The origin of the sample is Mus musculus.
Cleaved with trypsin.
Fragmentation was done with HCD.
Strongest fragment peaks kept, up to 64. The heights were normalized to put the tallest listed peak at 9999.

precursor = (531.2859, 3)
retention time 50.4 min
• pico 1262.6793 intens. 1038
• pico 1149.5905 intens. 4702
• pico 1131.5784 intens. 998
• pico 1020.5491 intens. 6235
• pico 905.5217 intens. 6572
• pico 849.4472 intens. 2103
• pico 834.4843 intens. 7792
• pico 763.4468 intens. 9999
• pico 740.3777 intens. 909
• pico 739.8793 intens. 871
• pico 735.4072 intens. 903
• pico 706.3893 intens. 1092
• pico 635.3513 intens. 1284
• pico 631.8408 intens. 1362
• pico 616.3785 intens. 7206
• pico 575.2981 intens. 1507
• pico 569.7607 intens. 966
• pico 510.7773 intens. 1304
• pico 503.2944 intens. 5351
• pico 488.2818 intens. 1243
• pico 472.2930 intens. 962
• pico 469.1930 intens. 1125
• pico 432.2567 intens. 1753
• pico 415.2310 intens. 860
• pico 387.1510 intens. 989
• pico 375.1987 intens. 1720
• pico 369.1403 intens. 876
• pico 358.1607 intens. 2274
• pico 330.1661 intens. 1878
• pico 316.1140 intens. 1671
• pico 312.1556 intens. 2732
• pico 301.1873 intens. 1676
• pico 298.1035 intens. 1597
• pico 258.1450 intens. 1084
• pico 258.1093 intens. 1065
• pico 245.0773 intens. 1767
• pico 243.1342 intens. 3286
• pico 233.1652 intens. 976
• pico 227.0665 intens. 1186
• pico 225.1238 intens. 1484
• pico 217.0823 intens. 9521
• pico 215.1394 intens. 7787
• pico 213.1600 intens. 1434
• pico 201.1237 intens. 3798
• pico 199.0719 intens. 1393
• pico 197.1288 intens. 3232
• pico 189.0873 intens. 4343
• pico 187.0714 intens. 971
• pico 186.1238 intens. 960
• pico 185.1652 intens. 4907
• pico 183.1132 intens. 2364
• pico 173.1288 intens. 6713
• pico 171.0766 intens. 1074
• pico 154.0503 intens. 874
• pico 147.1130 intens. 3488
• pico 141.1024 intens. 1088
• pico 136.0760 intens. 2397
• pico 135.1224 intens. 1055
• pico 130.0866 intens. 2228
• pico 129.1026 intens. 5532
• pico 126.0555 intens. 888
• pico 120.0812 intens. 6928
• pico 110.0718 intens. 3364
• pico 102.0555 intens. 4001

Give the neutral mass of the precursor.
The calculation (m/z − 1.00728) × 3 returns 1590.836 Da.

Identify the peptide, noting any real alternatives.
ISEIEDAAFLAREK [90%]

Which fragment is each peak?
- imm. E, 102.06
- imm. F, 120.08
- y1-18, 129.10
- y1-17, 130.09
- y1, 147.11
- a2, 173.13
- b2-18, 183.11
- internal-DA, 187.07
- internal-SE-28, 189.09
- internal-SE-18, 199.07
- b2, 201.12
- internal-EI-28, 215.14
- internal-SE, 217.08
- internal-EI-18, 225.12
- internal-ED-18, 227.07
- internal-EI, 243.13
- internal-ED, 245.08
- internal-DAA, 258.11
- y2-18, 258.15
- internal-EDA-18, 298.10
- b3-18, 312.16
- internal-EDA, 316.11
- b3, 330.17
- internal-IED, 358.16
- internal-EDAA, 387.15
- y3-17, 415.23
- y3, 432.26
- y4, 503.29
- y9^2, 510.78
- y10^2, 575.30
- y5, 616.38
- y11^2, 631.84
- y13^2, 739.88
- y13^2 isotope, 740.38
- y6, 763.45
- y7, 834.48
- y8, 905.52
- y9, 1020.55
- y10-18, 1131.58
- y10, 1149.59
- y11, 1262.68